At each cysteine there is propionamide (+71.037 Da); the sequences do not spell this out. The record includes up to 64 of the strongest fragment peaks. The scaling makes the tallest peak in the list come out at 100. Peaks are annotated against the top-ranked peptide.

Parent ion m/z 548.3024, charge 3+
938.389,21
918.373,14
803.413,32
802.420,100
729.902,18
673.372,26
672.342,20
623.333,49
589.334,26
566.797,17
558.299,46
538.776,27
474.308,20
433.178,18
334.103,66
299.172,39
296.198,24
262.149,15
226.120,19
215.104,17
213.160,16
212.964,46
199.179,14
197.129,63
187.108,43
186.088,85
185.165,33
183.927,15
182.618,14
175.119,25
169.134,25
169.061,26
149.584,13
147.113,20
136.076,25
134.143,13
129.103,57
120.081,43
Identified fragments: y1 +R (175.12) | y6 (558.30) | y8 +PF (802.42) | y11²⁺ +SDK (566.80) | y12²⁺ +L (623.33) | b2 +GQ (186.09) | b3 +L (299.17) | b2-NH3 (169.06) | internal PGA (226.12) | imm. F (120.08)
Peptide: GQLVLSDKPFPGASAR (confidence 0.90)
Mods: none
Formula: C73H119N21O22
Calculated mass: 1641.8839 Da
Mass error: +0.9 ppm
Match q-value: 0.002
Protein: m7GpppN-mRNA hydrolase NUDT17 (NUDT17, A4FUG7)
Protein's organism: Bos taurus

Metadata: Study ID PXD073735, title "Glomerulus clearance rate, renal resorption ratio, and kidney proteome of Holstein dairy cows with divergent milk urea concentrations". The sample under study is from Bos taurus. The sample: strain: German Holstein; material: kidney cortex and medulla; medium: total mixed ration, 15% crude protein. enzyme=trypsin. Run on Q Exactive HF.